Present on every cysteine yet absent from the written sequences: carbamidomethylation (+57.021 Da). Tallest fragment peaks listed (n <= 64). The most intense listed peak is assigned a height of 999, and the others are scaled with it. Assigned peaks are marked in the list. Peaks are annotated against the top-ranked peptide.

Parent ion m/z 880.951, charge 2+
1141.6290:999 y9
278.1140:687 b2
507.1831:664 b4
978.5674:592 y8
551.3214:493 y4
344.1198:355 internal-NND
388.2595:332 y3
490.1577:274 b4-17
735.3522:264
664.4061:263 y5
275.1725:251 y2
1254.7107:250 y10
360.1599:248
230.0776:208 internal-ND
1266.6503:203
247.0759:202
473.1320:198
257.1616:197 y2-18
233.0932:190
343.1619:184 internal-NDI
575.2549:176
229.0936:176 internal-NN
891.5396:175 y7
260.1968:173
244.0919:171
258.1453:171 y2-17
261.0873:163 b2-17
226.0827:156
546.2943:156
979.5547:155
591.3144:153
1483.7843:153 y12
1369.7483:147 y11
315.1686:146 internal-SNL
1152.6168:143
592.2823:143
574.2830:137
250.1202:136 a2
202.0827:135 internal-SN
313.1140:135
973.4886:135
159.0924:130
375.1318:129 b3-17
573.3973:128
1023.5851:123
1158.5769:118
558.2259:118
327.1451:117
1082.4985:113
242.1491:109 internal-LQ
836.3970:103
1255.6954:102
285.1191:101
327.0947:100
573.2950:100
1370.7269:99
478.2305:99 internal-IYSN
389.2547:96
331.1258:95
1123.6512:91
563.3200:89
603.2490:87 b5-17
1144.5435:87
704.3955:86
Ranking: {"YNNDIYSNLLYLQK": "secure, 99%"}
Modifications: none
Elemental formula: C81H121N19O25
Theoretical neutral mass: 1759.8781 Da
Matched intensity: 60%
Measured neutral mass: 1759.887 Da

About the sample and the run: Recorded for this sample: organism: Plasmodium falciparum; strain: NF54; extract: streptavidin pull-down of biotinylated proteins; method: nanoLC-MS/MS Orbitrap Exploris 480 DDA positive mode. The enzyme used for digestion was trypsin. Spectra were acquired by HCD fragmentation.